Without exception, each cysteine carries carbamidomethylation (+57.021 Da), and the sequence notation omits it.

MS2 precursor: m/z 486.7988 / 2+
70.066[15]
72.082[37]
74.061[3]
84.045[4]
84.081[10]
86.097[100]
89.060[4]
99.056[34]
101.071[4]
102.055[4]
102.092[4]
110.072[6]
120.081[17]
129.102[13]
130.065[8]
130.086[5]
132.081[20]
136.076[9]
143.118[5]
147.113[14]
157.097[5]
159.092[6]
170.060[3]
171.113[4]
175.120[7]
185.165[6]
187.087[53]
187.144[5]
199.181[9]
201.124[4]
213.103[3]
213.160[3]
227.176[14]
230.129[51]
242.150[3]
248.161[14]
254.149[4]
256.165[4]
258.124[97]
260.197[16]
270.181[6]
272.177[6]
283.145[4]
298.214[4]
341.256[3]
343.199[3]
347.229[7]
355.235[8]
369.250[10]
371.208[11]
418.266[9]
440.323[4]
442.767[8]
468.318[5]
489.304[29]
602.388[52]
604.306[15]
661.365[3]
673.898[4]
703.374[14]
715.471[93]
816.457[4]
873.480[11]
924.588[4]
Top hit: AWLIAAVTK
Conf.: 0.99
Alternatives: -
PTMs: none
Elemental formula: C47H77N11O11
Cleavages seen: 7 of 8
Species: Homo sapiens
Precursor neutral mass: 971.583 Da
Fragment matches:
* 72.082 = V immonium
* 74.061 = T immonium
* 84.081 = K-NH3 immonium
* 86.097 = L/I immonium
* 129.102 = y1-H2O
* 130.086 = y1-NH3
* 143.118 = int AV-CO
* 147.113 = y1
* 159.092 = W immonium
* 171.113 = int AV
* 199.181 = int LI-CO
* 201.124 = y4-NH3(2+)
* 227.176 = int LI
* 230.129 = a2
* 242.150 = int AAV
* 248.161 = y2
* 256.165 = int IAA
* 258.124 = b2
* 298.214 = int LIA
* 343.199 = int AAVT
* 347.229 = y3
* 355.235 = int IAAV
* 369.250 = int LIAA
* 371.208 = b3
* 418.266 = y4
* 442.767 = y8-NH3(2+)
* 489.304 = y5
* 602.388 = y6
* 715.471 = y7

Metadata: The analysed material came from Homo sapiens. Sample conditions: material: glioblastoma cell line cells. Fragmentation used: HCD.